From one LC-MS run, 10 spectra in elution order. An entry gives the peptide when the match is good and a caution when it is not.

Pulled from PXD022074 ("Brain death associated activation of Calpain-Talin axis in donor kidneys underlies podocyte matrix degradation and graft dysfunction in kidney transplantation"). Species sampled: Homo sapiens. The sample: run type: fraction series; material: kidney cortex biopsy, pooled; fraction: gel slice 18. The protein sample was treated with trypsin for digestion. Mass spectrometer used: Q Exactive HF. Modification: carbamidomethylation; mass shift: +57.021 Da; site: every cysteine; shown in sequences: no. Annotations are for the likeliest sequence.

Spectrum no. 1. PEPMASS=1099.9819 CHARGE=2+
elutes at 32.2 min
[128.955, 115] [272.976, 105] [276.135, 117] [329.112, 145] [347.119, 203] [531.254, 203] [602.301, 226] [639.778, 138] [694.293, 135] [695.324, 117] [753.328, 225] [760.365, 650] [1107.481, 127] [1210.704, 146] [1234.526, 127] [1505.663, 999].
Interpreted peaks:
- y7, 531.254
- y8 +A, 602.301
- y10 +GT, 760.365
- y16, 1234.526
- y19 +PSS, 1505.663
- y19 2+, 753.328
- b7, 694.293
- internal SGSD, 347.119
Peptide call: AYSGSDLPSSSSGGAN(deam)GTAGGGGGAR
Match confidence: toss-up, 60%
Precursor neutral mass: 2197.949 Da

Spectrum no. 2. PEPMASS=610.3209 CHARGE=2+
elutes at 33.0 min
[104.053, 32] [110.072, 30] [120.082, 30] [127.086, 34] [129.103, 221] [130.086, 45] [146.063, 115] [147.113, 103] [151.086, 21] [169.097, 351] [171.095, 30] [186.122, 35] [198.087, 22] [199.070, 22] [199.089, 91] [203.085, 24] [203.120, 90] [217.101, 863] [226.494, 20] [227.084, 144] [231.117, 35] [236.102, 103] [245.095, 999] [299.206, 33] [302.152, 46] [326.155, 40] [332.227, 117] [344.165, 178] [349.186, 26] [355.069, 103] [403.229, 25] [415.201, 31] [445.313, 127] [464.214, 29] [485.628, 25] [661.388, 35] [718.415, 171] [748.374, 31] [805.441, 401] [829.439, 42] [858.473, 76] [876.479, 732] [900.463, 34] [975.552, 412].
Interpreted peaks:
- y1 +K, 147.113
- y3 +GK, 332.227
- y4 +L, 445.313
- y6 +SE, 661.388
- y7 +G, 718.415
- y8 +S, 805.441
- y9 +A, 876.479
- y10 +V, 975.552
- b2 +(ac)-AM, 245.095
- b3 +V, 344.165
- b4 +A, 415.201
- y1-H2O, 129.103
- y1-NH3, 130.086
- y9-H2O, 858.473
- b2-H2O, 227.084
- b3-H2O, 326.155
- a2, 217.101
- internal GK, 186.122
- internal MV-CO, 203.120
- internal MV, 231.117
- internal LGK, 299.206
- internal MVA, 302.152
- imm M, 104.053
Peptide call: (ac)-AMVASGSELGKK
Match confidence: toss-up, 60%
Precursor neutral mass: 1218.627 Da

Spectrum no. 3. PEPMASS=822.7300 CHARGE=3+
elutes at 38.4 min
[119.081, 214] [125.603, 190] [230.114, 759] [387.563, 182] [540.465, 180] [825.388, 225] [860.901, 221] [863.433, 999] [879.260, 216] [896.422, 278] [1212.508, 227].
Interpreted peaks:
- y8, 863.433
- y15 2+, 825.388
- y16 2+ +A, 860.901
- y17 2+ +A, 896.422
- b2 +TQ, 230.114
Peptide call: TQSSASLAASYAAQ(deam)QHPQAAASYR
Match confidence: long shot, 30%
Competing matches: TQSSASLAASYAAQQ(deam)HPQAAASYR (long shot, 25%)
Same sequence; the site is what is uncertain.
Precursor neutral mass: 2465.168 Da

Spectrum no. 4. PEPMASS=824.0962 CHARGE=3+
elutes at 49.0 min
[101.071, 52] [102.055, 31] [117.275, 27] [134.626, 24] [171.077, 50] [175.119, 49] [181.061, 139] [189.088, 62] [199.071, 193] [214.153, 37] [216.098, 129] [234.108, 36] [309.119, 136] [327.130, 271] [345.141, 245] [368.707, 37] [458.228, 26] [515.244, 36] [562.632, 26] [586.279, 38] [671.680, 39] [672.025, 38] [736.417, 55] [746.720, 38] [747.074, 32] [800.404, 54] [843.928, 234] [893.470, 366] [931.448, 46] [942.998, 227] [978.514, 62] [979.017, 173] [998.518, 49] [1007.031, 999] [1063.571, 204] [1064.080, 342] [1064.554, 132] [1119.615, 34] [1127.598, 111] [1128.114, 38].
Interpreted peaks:
- y1 +R, 175.119
- y5, 736.417
- y5 2+, 368.707
- y13 2+, 800.404
- y14 2+ +S, 843.928
- y15 2+ +V, 893.470
- y16 2+ +V, 942.998
- y17 2+ +A, 978.514
- y18 2+ +G, 1007.031
- y19 2+ +I, 1063.571
- y20 2+ +Q, 1127.598
- b3 +(ac)-SSQ, 345.141
- b4 +I, 458.228
- b5 +G, 515.244
- b6 +A, 586.279
- y7-NH3, 931.448
- y18-NH3 2+, 998.518
- b2-H2O, 199.071
- b3-H2O, 327.130
- a1, 102.055
- a2, 189.088
- internal SQ, 216.098
- imm Q, 101.071
- y19 2+ 13C, 1064.080
Peptide call: (ac)-SSQIGAVVSHQSSVIPDREYLR
Match confidence: toss-up, 40%
Precursor neutral mass: 2469.267 Da

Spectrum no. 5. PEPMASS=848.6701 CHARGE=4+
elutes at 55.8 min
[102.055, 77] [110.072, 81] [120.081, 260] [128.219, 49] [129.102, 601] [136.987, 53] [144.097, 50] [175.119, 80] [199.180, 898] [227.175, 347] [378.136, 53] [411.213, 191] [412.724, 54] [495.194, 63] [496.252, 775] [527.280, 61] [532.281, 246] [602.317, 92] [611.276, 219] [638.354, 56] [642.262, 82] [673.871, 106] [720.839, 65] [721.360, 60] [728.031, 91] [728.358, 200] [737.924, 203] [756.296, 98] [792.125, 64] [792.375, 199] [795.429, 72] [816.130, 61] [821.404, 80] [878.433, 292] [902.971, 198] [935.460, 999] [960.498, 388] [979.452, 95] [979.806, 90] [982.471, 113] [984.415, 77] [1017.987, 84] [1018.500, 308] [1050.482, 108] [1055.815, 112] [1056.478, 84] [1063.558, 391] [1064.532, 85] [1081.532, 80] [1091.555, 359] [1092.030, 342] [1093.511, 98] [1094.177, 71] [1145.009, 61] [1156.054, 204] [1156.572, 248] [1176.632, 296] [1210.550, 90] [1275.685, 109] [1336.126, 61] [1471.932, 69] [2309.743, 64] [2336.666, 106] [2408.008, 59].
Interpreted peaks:
- y1 +R, 175.119
- y4 +GTY, 496.252
- y5 +D, 611.276
- y7 +PL, 821.404
- y7 2+, 411.213
- y8 +G, 878.433
- y9 +G, 935.460
- y10 +K, 1063.558
- y10 2+, 532.281
- y11 +L, 1176.632
- y12 +V, 1275.685
- y12 2+, 638.354
- y13 2+ +A, 673.871
- y14 2+ +K, 737.924
- y15 2+ +D, 795.429
- y17 2+ +SQ, 902.971
- y17 3+, 602.317
- y18 2+ +D, 960.498
- y20 2+ +FD, 1091.555
- y20 3+, 728.031
- y21 2+ +E, 1156.054
- y29 3+, 1055.815
- y29 4+, 792.125
- y30 3+ +L, 1093.511
- b2 +IL, 227.175
- b7, 721.360
- b9 +FN, 982.471
- b10 +V, 1081.532
- b10-NH3, 1064.532
- b19-NH3 2+, 1050.482
- a2, 199.180
- imm E, 102.055
- imm H, 110.072
- imm F, 120.081
- y29 4+ 13C, 792.375
Peptide call: ILNN(deam)GHAFNVEFDDSQDKAVLKGGPLDGTYR
Match confidence: likely, 80%
Competing matches: ILN(deam)NGHAFNVEFDDSQDKAVLKGGPLDGTYR (long shot, 15%)
Same sequence; the site is what is uncertain.
Precursor neutral mass: 3390.651 Da

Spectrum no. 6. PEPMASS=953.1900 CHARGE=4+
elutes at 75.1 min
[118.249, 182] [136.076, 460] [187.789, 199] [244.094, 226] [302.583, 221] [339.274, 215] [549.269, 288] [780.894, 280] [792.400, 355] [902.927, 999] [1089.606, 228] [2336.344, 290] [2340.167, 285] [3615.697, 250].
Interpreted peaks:
- y4, 549.269
- y6 +KD, 792.400
- y9 +ALL, 1089.606
- y13 2+, 780.894
- y15 2+ +DE, 902.927
- internal DQ, 244.094
- imm Y, 136.076
Peptide call: EFNKAFELYDQDGN(deam)GYIDENELDALLKDLCEK
Match confidence: toss-up, 40%
Competing matches: EFN(deam)KAFELYDQDGNGYIDENELDALLKDLCEK (long shot, 10%); EFNKAFELYDQDGNGYIDENELDALLKDLCEK selected as M+1 (long shot, 5%)
A deamidated peptide is hard to tell from a heavier isotope of the unmodified one.
Precursor neutral mass: 3808.731 Da

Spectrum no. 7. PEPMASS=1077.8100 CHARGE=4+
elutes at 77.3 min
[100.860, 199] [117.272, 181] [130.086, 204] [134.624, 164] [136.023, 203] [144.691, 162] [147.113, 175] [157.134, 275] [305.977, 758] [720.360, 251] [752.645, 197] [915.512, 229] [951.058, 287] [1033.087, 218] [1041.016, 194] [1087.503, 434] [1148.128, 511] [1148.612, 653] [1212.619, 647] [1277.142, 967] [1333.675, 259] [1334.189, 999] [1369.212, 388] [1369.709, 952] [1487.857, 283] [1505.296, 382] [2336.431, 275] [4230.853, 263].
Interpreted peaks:
- y1 +K, 147.113
- y13, 1487.857
- y16 2+ +QTI, 915.512
- y17 2+ +A, 951.058
- y20 2+ +ACY, 1148.128
- y21 2+ +E, 1212.619
- y22 2+ +E, 1277.142
- y23 2+ +I, 1333.675
- y24 2+ +A, 1369.212
- b10, 1087.503
- y1-NH3, 130.086
- a2, 157.134
- y24 2+ 13C, 1369.709
Peptide call: LAINQGM(ox)EVDLVTGLAIEEACYAQTIPTKDRLEGLLAFK selected as M+1
Match confidence: likely, 80%
Competing matches: LAIN(deam)QGM(ox)EVDLVTGLAIEEACYAQTIPTKDRLEGLLAFK (long shot, 5%)
A deamidated peptide is hard to tell from a heavier isotope of the unmodified one.
Precursor neutral mass: 4307.211 Da (M+1 peak)

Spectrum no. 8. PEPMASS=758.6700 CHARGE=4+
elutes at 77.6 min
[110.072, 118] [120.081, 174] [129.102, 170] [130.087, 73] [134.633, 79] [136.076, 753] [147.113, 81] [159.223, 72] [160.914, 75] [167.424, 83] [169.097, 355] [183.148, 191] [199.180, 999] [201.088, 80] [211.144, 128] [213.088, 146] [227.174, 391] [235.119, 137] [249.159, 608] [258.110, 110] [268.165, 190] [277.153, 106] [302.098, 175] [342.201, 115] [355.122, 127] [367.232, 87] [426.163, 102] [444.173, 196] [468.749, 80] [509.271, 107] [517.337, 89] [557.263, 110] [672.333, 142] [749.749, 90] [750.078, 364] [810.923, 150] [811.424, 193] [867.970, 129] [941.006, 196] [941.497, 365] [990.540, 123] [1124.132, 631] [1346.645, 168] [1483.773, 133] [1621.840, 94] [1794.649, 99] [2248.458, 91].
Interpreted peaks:
- y1 +K, 147.113
- y14, 1483.773
- y15 2+ +H, 810.923
- y17 2+ +FL, 941.006
- y18 2+ +V, 990.540
- y21 2+ +PAV, 1124.132
- y21 3+, 749.749
- b2 +LL, 227.174
- b3 +D, 342.201
- y1-H2O, 129.102
- y1-NH3, 130.087
- a2, 199.180
- internal GEA, 258.110
- internal PAV, 268.165
- internal DGE, 302.098
- internal PAVV, 367.232
- imm H, 110.072
- imm F, 120.081
- y21 3+ 13C, 750.078
- y15 2+ 13C, 811.424
Peptide call: LLDGEAALPAVVFLHGLFGSKTNFNSIAK selected as M+2
Match confidence: very likely, 90%
Elemental formula: C141H221N35O39
Precursor neutral mass: 3030.651 Da (M+2 peak)

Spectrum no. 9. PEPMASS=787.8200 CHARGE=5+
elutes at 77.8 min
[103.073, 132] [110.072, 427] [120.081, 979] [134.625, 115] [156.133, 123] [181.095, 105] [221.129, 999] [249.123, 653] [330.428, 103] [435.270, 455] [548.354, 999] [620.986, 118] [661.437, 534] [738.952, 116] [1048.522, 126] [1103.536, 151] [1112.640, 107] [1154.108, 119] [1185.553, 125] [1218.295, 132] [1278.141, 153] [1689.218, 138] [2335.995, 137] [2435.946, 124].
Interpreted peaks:
- y3 +LFR, 435.270
- y4 +L, 548.354
- y5 +L, 661.437
- b2 +TF, 249.123
- a2, 221.129
- imm H, 110.072
- imm F, 120.081
Peptide call: TFVDQYGQRDDGKIGIVELAHVLPTEENFLLLFR selected as M+2
Match confidence: toss-up, 55%
Precursor neutral mass: 3934.064 Da (M+2 peak)

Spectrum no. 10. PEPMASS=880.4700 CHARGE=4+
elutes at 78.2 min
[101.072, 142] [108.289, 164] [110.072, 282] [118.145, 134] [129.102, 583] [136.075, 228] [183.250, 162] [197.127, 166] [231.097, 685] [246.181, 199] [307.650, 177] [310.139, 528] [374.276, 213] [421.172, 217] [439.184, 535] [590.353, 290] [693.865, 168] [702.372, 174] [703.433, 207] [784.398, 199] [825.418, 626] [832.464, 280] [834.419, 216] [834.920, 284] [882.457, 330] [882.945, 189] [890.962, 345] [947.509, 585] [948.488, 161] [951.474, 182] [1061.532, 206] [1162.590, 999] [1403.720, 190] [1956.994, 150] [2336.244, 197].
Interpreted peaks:
- y2 +VK, 246.181
- y3 +K, 374.276
- y5 +SE, 590.353
- y6 +L, 703.433
- y7 +E, 832.464
- y8 +D, 947.509
- y9 +N, 1061.532
- y10 +T, 1162.590
- y12 +QL, 1403.720
- y12 2+, 702.372
- y1-H2O, 129.102
- y12-NH3 2+, 693.865
- b3-NH3, 310.139
- b4-NH3, 439.184
- b14-NH3 2+, 784.398
- b15-H2O 2+, 834.419
- b15-NH3 2+, 834.920
- b16-H2O 2+, 890.962
- a1, 101.072
- internal TE, 231.097
- imm H, 110.072
- imm Y, 136.075
Peptide call: QPTELDALVFGHLYTILTTQLTNDELSEKVK selected as M+2
Match confidence: toss-up, 60%
Competing matches: Q(deam)PTELDALVFGHLYTILTTQLTNDELSEKVK selected as M+1 (long shot, 30%)
A deamidated peptide is hard to tell from a heavier isotope of the unmodified one.
Precursor neutral mass: 3517.851 Da (M+2 peak)